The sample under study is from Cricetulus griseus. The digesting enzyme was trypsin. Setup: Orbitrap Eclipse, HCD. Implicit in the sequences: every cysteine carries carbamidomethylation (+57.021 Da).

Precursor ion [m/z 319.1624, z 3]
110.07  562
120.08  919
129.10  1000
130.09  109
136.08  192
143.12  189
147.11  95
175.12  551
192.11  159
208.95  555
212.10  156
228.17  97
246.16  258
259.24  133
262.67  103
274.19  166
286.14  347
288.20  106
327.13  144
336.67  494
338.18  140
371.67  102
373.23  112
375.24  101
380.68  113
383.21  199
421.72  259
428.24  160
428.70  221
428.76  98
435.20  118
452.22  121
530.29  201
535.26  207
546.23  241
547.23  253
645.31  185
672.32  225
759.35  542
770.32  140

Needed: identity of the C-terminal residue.
R (arginine).

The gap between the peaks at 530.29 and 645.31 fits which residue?
Measured gap 115.02 versus residue mass 115.03: a match to aspartate (D).

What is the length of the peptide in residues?
8 amino acid residues.

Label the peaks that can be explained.
y1 = 175.12, y2 = 246.16, y3 = 383.21, y3^2 = 192.11, y4 = 530.29, y5 = 645.31, y6 = 759.35, y7^2 = 428.70, y7^3 = 286.14, y6-NH3^2 = 371.67, int. PND = 327.13, imm H = 110.07, imm F = 120.08

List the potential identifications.
VPNDFHAR
Match confidence: confident